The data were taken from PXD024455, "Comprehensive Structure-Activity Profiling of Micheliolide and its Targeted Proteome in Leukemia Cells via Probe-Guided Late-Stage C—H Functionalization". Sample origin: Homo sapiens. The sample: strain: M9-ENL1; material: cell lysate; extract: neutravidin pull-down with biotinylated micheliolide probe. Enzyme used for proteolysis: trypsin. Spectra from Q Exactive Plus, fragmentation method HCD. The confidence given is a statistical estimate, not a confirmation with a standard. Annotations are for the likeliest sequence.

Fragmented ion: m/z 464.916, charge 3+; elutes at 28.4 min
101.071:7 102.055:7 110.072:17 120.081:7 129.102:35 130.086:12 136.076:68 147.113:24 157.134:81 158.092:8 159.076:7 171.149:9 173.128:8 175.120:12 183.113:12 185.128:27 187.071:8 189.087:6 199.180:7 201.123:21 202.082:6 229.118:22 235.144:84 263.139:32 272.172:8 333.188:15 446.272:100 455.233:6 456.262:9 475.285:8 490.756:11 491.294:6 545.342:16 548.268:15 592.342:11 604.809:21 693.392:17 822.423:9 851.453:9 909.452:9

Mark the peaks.
102.055  imm(E)
129.102  y_1-H2O+
130.086  y_1-NH3+
147.113  y_1+
157.134  a_2+
185.128  b_2+
455.233  y_8++
490.756  y_9++
491.294  y_4+
548.268  y_10++
592.342  y_5+
604.809  y_11++
693.392  y_6+
822.423  y_7+

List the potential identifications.
ALLDASETTSTRK
Certainty: 0.99

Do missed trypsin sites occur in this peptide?
1, C-terminal to R12.

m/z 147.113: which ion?
m/z 147.113 = y_1+; the last residue (K), charge 1+.